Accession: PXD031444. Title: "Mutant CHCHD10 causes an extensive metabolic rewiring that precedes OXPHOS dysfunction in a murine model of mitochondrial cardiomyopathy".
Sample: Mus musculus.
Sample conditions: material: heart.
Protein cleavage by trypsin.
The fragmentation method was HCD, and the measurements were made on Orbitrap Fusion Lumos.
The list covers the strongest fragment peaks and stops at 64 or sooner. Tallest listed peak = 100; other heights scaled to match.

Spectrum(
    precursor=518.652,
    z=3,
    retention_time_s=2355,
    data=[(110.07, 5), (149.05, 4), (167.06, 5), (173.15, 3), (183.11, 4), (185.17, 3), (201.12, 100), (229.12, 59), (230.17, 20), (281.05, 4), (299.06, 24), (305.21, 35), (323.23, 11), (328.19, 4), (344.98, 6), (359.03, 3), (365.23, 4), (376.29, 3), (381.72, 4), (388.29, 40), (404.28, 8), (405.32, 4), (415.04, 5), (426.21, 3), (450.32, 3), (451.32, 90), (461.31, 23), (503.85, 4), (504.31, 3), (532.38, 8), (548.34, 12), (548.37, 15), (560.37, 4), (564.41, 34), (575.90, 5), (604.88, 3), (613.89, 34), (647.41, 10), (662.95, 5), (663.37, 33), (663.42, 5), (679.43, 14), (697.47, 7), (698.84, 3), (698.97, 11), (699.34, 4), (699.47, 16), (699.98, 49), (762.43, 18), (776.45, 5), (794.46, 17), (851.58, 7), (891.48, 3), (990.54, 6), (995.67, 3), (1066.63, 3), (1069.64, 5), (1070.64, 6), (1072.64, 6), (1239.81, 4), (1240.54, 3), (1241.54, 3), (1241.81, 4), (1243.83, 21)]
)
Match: DLVK(tmtpro)DDIK(tmtpro) (confidence 99%)
PTMs: a TMTpro tag on K4 and a TMTpro tag on K8 | Theoretical neutral mass: 1552.9322 Da | Intensity explained: 56% | Bonds covered: 6 of 7 | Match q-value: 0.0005 | Source protein: Pyruvate dehydrogenase protein X component, mitochondrial (Pdhx, Q8BKZ9) | Observed mass: 1552.934 Da
Peak identities: a2 = 201.12, b2 = 229.12, cleaved tag = 305.21, b3 = 328.19, y1 = 451.32, VK(tmtpro) internal = 532.38, K(tmtpro)D internal = 548.34, y2 = 564.41, y5-H2O++ = 604.88, y5++ = 613.89, VK(tmtpro)D internal = 647.41, K(tmtpro)DD internal = 663.37, y6++ = 663.42, y3 = 679.43, VK(tmtpro)DD internal = 762.43, y4-H2O = 776.45, y4 = 794.46, b6 = 990.54